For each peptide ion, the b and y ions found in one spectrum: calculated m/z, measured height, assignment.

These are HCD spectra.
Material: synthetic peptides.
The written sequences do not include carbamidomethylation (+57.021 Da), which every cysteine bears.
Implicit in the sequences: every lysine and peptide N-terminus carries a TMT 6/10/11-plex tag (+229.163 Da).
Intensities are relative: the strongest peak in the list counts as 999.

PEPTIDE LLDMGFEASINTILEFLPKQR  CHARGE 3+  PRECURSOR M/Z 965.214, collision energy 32
175.119	533	y1+
303.178	133	y2+
343.254	766	b1+
379.248	150	y4++
456.338	283	b2+
571.365	749	b3+
630.387	283	y8++
702.406	283	b4+
757.488	999	y4+
759.427	483	b5+
870.572	200	y5+
906.496	500	b6+
930.051	200	y14++
994.573	166	y15++
1017.641	466	y6+
1035.538	549	b7+
1106.575	350	b8+
1146.683	366	y7+
1162.138	216	y18++
1193.607	450	b9+
1259.767	866	y8+
1306.691	216	b10+
1372.851	266	y9+
1587.942	300	y11+

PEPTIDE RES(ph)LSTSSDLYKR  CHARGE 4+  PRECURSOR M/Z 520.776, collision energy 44
175.119	589	y1+
193.639	290	b1++
258.161	170	b2++
341.660	30	b3++
386.271	140	b1+
404.766	999	y4++
462.279	40	y5++
505.795	90	y6++
549.311	200	y7++
599.835	160	y8++
643.351	240	y9++

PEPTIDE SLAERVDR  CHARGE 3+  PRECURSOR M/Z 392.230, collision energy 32
175.119	999	y1+
273.161	529	y4++
290.146	210	y2+
317.202	470	b1+
373.201	110	y6++
389.214	559	y3+
393.737	270	b5++
429.743	150	y7++
430.286	949	b2+
500.785	889	b7++
501.323	579	b3+
630.366	310	b4+